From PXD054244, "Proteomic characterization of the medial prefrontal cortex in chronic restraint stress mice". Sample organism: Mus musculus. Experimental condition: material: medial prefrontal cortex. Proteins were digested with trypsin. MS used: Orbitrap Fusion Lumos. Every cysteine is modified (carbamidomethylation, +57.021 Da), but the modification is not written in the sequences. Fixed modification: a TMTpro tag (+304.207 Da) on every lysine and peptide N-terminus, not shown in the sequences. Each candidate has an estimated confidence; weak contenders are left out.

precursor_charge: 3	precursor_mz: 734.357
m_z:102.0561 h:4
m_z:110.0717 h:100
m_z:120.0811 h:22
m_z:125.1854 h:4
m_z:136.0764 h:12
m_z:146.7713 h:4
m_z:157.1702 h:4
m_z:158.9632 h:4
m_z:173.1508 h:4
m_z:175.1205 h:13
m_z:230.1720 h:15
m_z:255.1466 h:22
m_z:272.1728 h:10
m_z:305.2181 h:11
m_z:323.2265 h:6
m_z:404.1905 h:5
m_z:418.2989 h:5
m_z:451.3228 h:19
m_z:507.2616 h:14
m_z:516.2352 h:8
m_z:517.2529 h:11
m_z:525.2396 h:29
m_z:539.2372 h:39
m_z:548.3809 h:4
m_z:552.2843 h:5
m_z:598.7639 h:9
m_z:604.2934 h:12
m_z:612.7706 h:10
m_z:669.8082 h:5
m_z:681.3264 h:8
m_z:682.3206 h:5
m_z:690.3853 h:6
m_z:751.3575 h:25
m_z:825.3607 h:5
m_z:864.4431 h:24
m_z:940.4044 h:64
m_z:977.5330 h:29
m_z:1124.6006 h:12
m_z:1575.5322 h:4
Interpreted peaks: 175.1205 is y1+ +R, 272.1728 is y2+ +P, 517.2529 is y5+ +GGM, 604.2934 is y6+ +S, 751.3575 is y7+ +F, 864.4431 is y8+ +I, 977.5330 is y9+ +I, 1124.6006 is y10+ +F, 552.2843 is b2+ +SC, 681.3264 is b3+ +E, 940.4044 is b6+ +SGD, 539.2372 is b7++ +H, 612.7706 is b8++ +F, 255.1466 is y2-NH3+, 102.0561 is immonium E, 110.0717 is immonium H, 120.0811 is immonium F, 305.2181 is intact tag
What it could be:
* SCESGDHFIIFSGGMPR (prob. 0.99)
Mods: only the fixed ones; Molecular formula: C89[13C]7H146N24[15N]2O29S2; Calculated monoisotopic mass: 2200.0366 Da; Measured neutral mass: 2200.049 Da